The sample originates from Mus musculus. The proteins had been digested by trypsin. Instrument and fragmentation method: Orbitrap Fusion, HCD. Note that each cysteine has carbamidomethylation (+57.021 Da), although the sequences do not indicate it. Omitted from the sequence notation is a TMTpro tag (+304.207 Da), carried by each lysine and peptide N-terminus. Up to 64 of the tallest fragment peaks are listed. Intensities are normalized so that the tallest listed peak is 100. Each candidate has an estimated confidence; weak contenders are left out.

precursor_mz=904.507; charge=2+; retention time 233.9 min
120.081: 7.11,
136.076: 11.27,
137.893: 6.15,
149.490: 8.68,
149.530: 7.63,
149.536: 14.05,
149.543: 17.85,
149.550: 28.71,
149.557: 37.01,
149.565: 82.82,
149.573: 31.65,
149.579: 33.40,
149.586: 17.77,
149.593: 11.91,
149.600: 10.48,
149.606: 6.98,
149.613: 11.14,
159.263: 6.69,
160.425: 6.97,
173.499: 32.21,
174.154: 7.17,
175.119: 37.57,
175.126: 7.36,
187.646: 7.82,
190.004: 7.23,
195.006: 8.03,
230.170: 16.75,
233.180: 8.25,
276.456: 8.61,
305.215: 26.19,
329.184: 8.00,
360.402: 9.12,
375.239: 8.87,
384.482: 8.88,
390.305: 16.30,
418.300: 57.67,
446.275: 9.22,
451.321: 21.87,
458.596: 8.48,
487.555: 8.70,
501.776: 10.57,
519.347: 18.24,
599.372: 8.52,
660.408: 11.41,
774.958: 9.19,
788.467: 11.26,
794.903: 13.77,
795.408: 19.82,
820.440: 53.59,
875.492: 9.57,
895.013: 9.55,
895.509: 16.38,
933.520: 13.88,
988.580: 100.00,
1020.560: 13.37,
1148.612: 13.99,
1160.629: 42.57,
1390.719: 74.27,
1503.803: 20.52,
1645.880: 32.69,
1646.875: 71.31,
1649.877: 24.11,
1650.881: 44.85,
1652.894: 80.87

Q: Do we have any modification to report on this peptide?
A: None.

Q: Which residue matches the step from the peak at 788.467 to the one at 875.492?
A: The gap comes to 87.025. The residue that fits is serine (S), residue mass 87.032.

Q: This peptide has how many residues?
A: Length: 14 residues.

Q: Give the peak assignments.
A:
175.119  y1 +R
375.239  y3 +SI
446.275  y4 +A
660.408  y6 +LT
788.467  y7 +Q
875.492  y8 +S
988.580  y9 +L
1160.629  y11 +GD
1390.719  y13 +TE
418.300  b1 +I
519.347  b2 +T
820.440  b5 +EGD
933.520  b6 +L
1020.560  b7 +S
1148.612  b8 +Q
1503.803  b12-17
390.305  a1
895.509  prec-18^2
329.184  internal-LSQ
305.215  whole tag

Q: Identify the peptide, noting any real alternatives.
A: ITEGDLSQLTASIR, high, 99%

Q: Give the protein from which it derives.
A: Filamin-C (Flnc, Q8VHX6), residues 1970 to 1983.

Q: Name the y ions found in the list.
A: y1, y3, y4, y6, y7, y8, y9, y11 and y13.

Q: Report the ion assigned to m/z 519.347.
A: The peak at m/z 519.347 comes from b2, that is, the first 2 residues (IT), charge 1+.